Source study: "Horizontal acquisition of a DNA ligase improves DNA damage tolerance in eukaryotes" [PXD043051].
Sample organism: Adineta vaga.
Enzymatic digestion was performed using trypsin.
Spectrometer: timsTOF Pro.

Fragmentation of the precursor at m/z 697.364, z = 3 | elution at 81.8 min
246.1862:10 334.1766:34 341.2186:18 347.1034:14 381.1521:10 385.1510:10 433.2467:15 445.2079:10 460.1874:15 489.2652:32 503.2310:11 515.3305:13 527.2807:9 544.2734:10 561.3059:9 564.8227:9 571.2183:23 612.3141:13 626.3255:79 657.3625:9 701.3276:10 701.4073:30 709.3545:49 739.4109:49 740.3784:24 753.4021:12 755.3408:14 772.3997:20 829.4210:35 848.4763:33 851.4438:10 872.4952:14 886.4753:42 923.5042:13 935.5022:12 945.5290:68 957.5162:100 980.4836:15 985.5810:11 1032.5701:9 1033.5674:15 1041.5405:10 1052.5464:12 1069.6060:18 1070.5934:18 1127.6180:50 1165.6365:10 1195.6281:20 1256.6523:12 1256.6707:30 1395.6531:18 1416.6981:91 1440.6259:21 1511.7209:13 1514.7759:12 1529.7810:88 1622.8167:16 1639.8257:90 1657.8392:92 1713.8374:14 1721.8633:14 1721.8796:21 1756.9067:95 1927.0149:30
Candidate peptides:
1) YGIVQLC(cam)EGLAFLHNEVK [99%]
Bonds covered: 14 of 17; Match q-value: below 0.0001; Order not shown by the fragments: N15-K18
Fragment annotation: y4+ at 489.2652; y5+ at 626.3255; y6+ at 739.4109; y7+ at 886.4753; y8+ at 957.5162; y9+ at 1070.5934; y10+ at 1127.6180; y11+ at 1256.6707; y12+ at 1416.6981; y13+ at 1529.7810; y14+ at 1657.8392; y14++ at 829.4210; y15+ at 1756.9067; y16++ at 935.5022; y17+ at 1927.0149; b3+ at 334.1766; b4+ at 433.2467; b5+ at 561.3059; y14-H2O+ at 1639.8257; b5-NH3+ at 544.2734; b6-NH3+ at 657.3625; int. IVQ at 341.2186; int. C(cam)EG at 347.1034; int. HNE at 381.1521; int. LC(cam)EG at 460.1874